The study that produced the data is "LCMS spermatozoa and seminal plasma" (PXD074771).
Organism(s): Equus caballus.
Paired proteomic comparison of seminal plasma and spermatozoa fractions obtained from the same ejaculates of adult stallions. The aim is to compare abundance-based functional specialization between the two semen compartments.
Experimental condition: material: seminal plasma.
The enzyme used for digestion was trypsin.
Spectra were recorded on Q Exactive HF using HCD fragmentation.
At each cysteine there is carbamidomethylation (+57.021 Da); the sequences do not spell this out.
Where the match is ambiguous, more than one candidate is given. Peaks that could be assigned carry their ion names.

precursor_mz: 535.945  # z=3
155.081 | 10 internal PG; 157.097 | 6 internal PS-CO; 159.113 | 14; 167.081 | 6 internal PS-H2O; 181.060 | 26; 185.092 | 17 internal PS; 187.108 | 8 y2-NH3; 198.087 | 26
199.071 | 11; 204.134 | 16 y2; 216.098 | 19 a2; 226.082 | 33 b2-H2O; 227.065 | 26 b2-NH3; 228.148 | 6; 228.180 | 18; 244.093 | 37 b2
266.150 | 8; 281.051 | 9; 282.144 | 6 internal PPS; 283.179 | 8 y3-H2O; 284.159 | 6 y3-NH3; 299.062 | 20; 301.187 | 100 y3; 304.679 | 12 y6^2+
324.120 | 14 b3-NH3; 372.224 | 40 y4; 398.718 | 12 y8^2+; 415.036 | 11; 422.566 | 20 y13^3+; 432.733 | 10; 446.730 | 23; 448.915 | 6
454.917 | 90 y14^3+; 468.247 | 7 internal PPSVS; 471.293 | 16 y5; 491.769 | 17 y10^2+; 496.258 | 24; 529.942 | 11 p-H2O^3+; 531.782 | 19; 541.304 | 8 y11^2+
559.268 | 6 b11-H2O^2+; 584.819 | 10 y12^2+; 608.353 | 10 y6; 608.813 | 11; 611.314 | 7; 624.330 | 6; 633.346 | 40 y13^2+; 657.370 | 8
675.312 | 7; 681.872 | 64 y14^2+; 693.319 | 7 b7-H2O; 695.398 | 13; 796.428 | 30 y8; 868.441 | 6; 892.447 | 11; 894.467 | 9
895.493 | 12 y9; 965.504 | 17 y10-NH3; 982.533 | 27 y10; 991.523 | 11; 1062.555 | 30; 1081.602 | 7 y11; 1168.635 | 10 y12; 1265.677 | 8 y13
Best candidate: QDPPSVSVTSHVAPGK - firm, 99%
PTMs: none | Chemical formula: C69H112N20O24 | Theoretical neutral mass: 1604.8158 Da | Explained intensity: 69% | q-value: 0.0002